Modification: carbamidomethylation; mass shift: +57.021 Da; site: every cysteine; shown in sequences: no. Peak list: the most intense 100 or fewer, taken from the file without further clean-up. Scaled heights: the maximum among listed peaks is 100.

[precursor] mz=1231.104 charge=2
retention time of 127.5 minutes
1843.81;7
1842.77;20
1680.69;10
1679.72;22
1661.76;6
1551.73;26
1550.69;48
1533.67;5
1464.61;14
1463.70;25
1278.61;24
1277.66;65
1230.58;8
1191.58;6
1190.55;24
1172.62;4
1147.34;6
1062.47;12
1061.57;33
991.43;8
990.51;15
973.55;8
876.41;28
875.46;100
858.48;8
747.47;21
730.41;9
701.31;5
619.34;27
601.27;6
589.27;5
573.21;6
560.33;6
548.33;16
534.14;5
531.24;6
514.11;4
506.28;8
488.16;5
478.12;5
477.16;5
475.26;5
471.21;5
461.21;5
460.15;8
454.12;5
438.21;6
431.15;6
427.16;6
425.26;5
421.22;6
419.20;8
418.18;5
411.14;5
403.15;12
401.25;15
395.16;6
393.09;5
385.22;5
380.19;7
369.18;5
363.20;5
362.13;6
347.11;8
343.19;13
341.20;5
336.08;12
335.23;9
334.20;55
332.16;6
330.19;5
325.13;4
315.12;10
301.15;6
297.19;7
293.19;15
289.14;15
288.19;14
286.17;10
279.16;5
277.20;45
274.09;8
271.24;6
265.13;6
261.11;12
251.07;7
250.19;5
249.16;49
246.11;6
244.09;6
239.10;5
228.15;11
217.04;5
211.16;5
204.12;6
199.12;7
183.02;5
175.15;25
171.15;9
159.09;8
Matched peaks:
175.15,y1 +R
288.19,y2 +I
401.25,y3 +L
548.33,y4 +F
747.47,y6 +QA
875.46,y7 +K
990.51,y8 +D
1061.57,y9 +A
1190.55,y10 +E
1277.66,y11 +S
1463.70,y12 +W
1550.69,y13 +S
1679.72,y14 +E
277.20,b2 +YL
334.20,b3 +G
531.24,y4-NH3
730.41,y6-NH3
858.48,y7-NH3
973.55,y8-NH3
1172.62,y10-H2O
1533.67,y13-NH3
1661.76,y14-H2O
601.27,b6-H2O
249.16,a2
419.20,a4
619.34,y5 or b6
1842.77,b16 or y15
159.09,immonium W
876.41,y7 isotope
991.43,y8 isotope
1062.47,y9 isotope
1191.58,y10 isotope
1278.61,y11 isotope
1464.61,y12 isotope
1551.73,y13 isotope
1680.69,y14 isotope
Best match: YLGIGDYESWSEADKQAFLIR
Chance of being right: 99%
PTMs: none; Molecular formula: C113H165N27O35; Theoretical neutral mass: 2460.1961 Da; Explained intensity: 66%; Bond coverage: 15 of 20; Protein match: Phosphoenolpyruvate carboxylase (ppc, Q8X743); Organism: Escherichia coli

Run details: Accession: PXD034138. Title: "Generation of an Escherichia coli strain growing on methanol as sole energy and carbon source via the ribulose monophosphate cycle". Sample species: Escherichia coli. Sample conditions: material: cells. Protease for the digest: trypsin. Acquisition was done on Orbitrap Fusion Lumos. Low-resolution MS/MS; allow 0.5 m/z on fragment masses.